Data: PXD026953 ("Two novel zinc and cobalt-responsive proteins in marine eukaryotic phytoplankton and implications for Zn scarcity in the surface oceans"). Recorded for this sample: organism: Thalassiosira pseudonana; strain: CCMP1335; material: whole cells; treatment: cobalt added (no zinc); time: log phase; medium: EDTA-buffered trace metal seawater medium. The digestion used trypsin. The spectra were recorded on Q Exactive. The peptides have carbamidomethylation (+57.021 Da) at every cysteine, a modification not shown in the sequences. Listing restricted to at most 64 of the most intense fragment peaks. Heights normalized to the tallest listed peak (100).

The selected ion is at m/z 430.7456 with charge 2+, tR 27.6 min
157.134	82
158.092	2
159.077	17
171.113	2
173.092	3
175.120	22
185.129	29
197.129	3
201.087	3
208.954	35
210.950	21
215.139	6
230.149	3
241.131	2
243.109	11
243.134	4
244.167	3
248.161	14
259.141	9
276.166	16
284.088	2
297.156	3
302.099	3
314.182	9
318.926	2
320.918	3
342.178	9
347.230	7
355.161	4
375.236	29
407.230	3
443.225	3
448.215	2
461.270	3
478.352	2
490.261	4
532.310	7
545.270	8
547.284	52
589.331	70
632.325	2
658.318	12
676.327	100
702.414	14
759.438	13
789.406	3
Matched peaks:
y2 248.161
y3 347.230
y4 461.270
y5 532.310
y6 589.331
y7 702.414
y8 759.438
b2 159.077
y2-H2O 230.149
a3 244.167
internal GAN 243.109
internal GANV 342.178
Sequence: TGIGANVTK
Confidence in the match: 99%
Mods: none; Formula: C36H65N11O13; Calculated mass: 859.4763 Da; Precursor mass error: +0.4 ppm; From protein: Metallo-beta-lactamase domain-containing protein (THAPSDRAFT_30659, B8CFH4); Precursor neutral mass: 859.477 Da